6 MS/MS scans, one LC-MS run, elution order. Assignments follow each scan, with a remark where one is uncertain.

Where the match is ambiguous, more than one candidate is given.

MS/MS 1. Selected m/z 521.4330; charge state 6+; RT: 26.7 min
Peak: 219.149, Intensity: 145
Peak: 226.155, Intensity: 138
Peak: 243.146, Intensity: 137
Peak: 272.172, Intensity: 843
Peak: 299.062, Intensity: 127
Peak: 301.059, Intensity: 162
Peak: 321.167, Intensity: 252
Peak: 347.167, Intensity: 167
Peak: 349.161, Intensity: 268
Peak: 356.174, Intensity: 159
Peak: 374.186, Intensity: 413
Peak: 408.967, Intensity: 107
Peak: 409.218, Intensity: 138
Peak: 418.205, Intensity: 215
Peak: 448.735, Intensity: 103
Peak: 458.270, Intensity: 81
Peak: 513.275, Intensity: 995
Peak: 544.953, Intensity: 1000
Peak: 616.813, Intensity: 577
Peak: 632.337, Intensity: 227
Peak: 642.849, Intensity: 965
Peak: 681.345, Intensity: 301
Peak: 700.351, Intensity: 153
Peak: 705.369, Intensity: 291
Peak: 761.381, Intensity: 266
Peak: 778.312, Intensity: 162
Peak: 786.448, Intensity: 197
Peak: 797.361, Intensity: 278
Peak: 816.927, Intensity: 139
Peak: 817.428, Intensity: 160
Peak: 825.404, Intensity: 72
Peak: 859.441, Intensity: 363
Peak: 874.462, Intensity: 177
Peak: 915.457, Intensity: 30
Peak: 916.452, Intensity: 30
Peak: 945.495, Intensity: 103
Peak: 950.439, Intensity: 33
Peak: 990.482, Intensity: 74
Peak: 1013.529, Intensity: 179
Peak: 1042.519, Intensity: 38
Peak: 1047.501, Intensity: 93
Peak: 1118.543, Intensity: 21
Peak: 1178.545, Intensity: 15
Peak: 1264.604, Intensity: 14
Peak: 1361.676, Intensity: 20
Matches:
* GGKMPGGPKPGGGPGMGAPGGHPKPPHRGGGEPR	low, 60%
* none of these	low, 40%
Observed mass: 3122.554 Da
Fragment matches: y(2) (272.172) | y(12)²⁺ (642.849) | y(16)²⁺ (816.927) | y(16)³⁺ (544.953) | b(3) (243.146) | b(4) (374.186) | b(15)²⁺ (616.813) | y(10)-NH3 (1042.519) | b(4)-H2O (356.174) | internal PK (226.155) | internal PGGH (349.161) | y(16)²⁺ isotope (817.428)

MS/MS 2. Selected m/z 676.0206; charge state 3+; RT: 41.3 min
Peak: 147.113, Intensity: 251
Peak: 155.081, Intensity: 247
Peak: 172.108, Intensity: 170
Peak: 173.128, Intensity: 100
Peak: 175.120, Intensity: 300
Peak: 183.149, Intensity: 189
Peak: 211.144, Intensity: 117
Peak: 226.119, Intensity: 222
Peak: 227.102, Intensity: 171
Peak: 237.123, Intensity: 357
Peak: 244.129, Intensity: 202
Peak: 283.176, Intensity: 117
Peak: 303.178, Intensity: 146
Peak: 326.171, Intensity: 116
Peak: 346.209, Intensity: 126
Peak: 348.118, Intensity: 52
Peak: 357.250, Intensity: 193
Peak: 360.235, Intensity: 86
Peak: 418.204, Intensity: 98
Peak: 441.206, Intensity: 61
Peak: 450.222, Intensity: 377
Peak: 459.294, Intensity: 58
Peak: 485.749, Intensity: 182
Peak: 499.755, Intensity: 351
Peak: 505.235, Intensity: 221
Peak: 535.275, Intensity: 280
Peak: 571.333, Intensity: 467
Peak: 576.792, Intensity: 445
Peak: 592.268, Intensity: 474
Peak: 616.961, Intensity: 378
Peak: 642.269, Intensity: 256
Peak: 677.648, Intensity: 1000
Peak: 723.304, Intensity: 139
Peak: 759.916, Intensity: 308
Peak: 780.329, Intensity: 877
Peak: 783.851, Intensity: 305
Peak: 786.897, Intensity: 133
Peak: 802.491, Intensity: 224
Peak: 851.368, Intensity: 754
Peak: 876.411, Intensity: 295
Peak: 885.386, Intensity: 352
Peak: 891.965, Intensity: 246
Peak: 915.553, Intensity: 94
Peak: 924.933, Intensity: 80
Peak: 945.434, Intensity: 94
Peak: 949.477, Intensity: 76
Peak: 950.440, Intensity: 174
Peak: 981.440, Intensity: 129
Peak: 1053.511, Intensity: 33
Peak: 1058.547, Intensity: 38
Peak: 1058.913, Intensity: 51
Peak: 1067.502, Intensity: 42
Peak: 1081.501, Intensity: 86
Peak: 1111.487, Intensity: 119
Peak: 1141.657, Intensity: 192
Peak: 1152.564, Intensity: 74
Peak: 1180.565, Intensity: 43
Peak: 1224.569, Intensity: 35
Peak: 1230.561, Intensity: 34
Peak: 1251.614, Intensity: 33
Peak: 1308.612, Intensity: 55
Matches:
* KDPLDSNDPEITKNIAQK	high, 99%
PTMs: none | Taxon: Mus musculus | Observed mass: 2025.040 Da
Fragment matches: y(1) (147.113) | y(3) (346.209) | y(4) (459.294) | y(8) (915.553) | y(10) (1141.657) | y(10)²⁺ (571.333) | y(14)²⁺ (786.897) | y(16)²⁺ (891.965) | y(17)²⁺ (949.477) | b(2) (244.129) | b(8) (885.386) | b(10) (1111.487) | b(11) (1224.569) | b(2)-H2O (226.119) | b(2)-NH3 (227.102) | b(12)-NH3 (1308.612) | internal DPL (326.171) | internal PLDSND (642.269)

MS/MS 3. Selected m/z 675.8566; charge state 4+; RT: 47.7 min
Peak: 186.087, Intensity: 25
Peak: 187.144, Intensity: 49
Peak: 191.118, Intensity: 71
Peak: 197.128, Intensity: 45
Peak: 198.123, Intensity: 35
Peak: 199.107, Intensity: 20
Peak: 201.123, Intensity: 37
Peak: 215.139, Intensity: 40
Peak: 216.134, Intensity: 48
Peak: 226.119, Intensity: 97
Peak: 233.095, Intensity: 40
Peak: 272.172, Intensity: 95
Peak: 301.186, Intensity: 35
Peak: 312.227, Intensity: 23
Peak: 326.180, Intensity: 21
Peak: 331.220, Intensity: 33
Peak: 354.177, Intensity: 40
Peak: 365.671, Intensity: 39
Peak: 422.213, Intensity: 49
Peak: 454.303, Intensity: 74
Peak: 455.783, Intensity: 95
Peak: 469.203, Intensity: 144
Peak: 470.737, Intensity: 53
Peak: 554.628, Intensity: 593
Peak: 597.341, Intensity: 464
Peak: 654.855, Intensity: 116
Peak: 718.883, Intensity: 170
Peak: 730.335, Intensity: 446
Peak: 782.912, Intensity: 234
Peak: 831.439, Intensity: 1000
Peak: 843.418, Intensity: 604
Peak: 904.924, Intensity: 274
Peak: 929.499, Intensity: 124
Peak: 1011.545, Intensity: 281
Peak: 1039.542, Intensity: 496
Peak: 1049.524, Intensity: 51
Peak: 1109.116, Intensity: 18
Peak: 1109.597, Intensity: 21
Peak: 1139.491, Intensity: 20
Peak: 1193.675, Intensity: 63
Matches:
* RESEVELPVPGAGADGPEPGLSKRPR	fairly high, 90%
PTMs: none | Taxon: Mus musculus | Observed mass: 2699.397 Da
Fragment matches: y(2) (272.172) | y(5)³⁺ (215.139) | y(8)²⁺ (455.783) | y(11) (1193.675) | y(11)²⁺ (597.341) | y(12)²⁺ (654.855) | y(14)²⁺ (718.883) | y(16)²⁺ (782.912) | y(17)²⁺ (831.439) | y(17)³⁺ (554.628) | y(19)²⁺ (929.499) | b(6) (730.335) | b(6)²⁺ (365.671) | b(7) (843.418) | b(7)²⁺ (422.213) | b(8)²⁺ (470.737) | b(9) (1039.542) | a(9) (1011.545) | internal GAG (186.087) | internal PV (197.128) | internal SK-H2O (198.123) | internal LS (201.123) | internal SK (216.134) | internal PGA (226.119) | internal PGAGA (354.177) | internal PGAGAD (469.203)

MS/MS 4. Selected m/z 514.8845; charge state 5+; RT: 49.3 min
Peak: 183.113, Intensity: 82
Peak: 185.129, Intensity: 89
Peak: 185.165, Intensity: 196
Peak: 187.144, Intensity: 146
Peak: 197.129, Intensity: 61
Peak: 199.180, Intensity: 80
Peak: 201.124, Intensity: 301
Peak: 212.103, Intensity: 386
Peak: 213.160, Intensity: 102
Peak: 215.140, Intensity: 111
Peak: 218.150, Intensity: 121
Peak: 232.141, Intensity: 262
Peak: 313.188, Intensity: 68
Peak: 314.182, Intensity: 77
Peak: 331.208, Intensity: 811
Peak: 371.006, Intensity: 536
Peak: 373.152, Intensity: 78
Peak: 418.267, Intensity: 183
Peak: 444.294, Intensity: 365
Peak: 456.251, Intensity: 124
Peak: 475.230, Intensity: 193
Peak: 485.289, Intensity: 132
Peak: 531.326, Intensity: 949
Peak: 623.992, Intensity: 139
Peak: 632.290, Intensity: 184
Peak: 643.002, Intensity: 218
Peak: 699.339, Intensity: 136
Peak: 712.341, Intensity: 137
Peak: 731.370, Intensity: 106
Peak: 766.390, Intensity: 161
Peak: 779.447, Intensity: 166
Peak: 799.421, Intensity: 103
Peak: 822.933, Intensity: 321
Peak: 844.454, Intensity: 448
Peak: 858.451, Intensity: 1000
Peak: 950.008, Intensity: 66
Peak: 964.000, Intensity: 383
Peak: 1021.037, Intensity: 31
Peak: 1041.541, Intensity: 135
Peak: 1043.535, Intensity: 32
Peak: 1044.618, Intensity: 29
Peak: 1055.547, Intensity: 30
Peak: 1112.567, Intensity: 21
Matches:
* SAGHGRDSDKRPPLGLAPGGLSLVGR	fairly high, 90%
PTMs: none | Taxon: Mus musculus | Observed mass: 2569.386 Da
Fragment matches: y(2) (232.141) | y(3) (331.208) | y(4) (444.294) | y(5) (531.326) | b(15)²⁺ (766.390) | b(16)²⁺ (822.933) | b(17)²⁺ (858.451) | b(19)³⁺ (623.992) | b(20)²⁺ (964.000) | b(20)³⁺ (643.002) | y(3)-NH3 (314.182) | b(22)-NH3²⁺ (1055.547) | internal LS-H2O (183.113) | internal LA (185.129) | internal LV-CO (185.165) | internal LS (201.124) | internal PGG (212.103) | internal LV (213.160)

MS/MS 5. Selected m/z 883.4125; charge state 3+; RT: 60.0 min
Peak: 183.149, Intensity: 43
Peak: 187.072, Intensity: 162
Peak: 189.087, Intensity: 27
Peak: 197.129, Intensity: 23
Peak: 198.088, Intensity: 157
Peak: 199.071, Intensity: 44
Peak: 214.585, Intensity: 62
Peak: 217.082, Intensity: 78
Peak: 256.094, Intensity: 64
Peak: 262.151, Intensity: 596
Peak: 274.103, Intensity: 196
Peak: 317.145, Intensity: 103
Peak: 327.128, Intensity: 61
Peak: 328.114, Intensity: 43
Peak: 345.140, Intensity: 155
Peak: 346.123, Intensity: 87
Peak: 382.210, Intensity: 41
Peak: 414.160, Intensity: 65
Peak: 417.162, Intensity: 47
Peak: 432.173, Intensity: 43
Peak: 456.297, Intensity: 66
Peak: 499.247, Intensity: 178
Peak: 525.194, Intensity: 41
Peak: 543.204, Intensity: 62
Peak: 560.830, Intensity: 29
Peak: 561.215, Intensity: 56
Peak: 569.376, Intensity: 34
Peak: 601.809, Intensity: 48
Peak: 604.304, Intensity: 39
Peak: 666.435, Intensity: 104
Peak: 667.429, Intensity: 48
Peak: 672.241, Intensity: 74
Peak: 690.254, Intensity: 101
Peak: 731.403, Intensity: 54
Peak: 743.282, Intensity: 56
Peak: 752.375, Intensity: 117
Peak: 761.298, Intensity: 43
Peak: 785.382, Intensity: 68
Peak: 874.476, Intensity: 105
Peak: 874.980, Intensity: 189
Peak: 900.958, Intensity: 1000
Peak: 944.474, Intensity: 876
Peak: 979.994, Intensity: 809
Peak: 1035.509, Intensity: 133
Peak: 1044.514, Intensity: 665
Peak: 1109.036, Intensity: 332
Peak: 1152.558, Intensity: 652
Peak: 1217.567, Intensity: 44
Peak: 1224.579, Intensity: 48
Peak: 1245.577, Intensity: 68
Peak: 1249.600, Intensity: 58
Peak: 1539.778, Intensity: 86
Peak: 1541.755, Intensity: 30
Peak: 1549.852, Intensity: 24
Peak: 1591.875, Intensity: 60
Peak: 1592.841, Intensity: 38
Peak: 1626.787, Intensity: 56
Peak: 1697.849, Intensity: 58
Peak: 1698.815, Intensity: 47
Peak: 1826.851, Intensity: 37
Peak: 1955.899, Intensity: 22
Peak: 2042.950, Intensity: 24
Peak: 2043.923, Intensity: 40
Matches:
* ASGESEEASPSLTAEEREALGGLDSR	fairly high, 90%
PTMs: none | Taxon: Mus musculus | Observed mass: 2647.216 Da
Fragment matches: y(2) (262.151) | y(6) (604.304) | y(11)²⁺ (601.809) | y(14)²⁺ (752.375) | y(17)²⁺ (900.958) | y(18)²⁺ (944.474) | y(19)²⁺ (979.994) | y(20)²⁺ (1044.514) | y(21)²⁺ (1109.036) | y(22)²⁺ (1152.558) | y(24)²⁺ (1245.577) | b(4) (345.140) | b(5) (432.173) | b(6) (561.215) | b(7) (690.254) | b(8) (761.298) | y(20)-H2O²⁺ (1035.509) | b(3)-H2O (198.088) | b(4)-H2O (327.128) | b(5)-H2O (414.160) | b(6)-H2O (543.204) | b(7)-H2O (672.241) | b(8)-H2O (743.282) | a(4) (317.145) | internal GE (187.072) | internal ES-CO (189.087) | internal ES-H2O (199.071) | internal ES (217.082) | internal SGE-H2O (256.094) | internal SGE (274.103) | internal ESE-H2O (328.114) | internal ESE (346.123) | internal SEEA (417.162)

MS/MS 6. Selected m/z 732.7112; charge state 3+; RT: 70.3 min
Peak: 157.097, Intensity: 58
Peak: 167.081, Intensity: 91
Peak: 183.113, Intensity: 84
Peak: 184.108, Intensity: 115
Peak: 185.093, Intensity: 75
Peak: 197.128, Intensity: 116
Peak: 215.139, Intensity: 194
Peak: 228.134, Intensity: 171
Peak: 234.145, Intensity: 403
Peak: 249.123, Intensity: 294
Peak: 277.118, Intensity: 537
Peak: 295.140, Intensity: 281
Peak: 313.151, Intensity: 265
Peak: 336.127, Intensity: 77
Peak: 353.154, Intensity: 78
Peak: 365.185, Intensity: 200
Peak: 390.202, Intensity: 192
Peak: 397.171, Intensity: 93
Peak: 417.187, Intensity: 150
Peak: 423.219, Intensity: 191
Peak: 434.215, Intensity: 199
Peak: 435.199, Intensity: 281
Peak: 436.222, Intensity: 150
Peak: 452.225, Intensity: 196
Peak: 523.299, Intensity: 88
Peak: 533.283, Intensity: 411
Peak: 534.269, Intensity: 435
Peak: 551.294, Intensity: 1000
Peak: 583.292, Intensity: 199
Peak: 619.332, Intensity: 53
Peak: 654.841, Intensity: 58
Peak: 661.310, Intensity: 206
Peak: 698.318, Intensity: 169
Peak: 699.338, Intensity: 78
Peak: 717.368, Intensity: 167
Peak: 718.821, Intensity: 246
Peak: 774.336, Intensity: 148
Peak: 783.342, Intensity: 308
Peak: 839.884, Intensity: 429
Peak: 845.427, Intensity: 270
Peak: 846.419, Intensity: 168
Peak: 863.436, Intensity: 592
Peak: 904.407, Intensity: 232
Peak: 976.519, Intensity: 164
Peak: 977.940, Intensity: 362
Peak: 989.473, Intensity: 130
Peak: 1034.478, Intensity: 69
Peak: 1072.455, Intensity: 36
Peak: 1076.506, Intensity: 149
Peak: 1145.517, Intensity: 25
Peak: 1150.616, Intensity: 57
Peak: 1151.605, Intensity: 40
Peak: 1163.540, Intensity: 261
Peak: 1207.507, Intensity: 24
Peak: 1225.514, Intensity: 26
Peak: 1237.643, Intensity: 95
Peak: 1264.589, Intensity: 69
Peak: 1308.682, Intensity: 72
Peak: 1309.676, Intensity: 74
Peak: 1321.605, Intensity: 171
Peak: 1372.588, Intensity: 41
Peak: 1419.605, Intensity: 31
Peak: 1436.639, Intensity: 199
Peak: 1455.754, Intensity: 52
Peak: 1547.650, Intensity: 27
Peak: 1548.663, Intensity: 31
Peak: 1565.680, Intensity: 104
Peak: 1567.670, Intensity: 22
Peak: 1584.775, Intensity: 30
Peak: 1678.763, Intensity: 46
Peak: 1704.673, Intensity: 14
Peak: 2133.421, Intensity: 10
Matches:
* LNEGVVEFASYGDLKNAIEK	fairly high, 90%
PTMs: none | Taxon: Mus musculus | Observed mass: 2195.112 Da
Fragment matches: y(10) (1150.616) | y(11) (1237.643) | y(11)²⁺ (619.332) | y(12) (1308.682) | y(12)²⁺ (654.841) | y(13) (1455.754) | y(14) (1584.775) | b(2) (228.134) | b(4)-NH3 (397.171) | y(12) isotope (1309.676)
Probable co-eluting peptide: QHSVVPSQIFELEDGTSSYKDFAMSK [z=4] - y(2) (234.145) | b(3) (353.154) | y(3) (365.185) | y(4) (436.222) | b(4) (452.225) | b(5) (551.294) | y(5) (583.292) | y(6) (698.318) | b(8) (863.436) | b(9) (976.519) | y(8) (989.473) | y(9) (1076.506) | y(10) (1163.540) | y(11) (1264.589) | y(12) (1321.605) | y(13) (1436.639) | y(14) (1565.680) | y(15) (1678.763)

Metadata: Organism of origin: Mus musculus. Sample conditions: material: nuclear extract; extract: GFP-trap immunoprecipitate. Enzymatic digestion was performed using trypsin. Data were collected with HCD fragmentation on Q Exactive HF-X.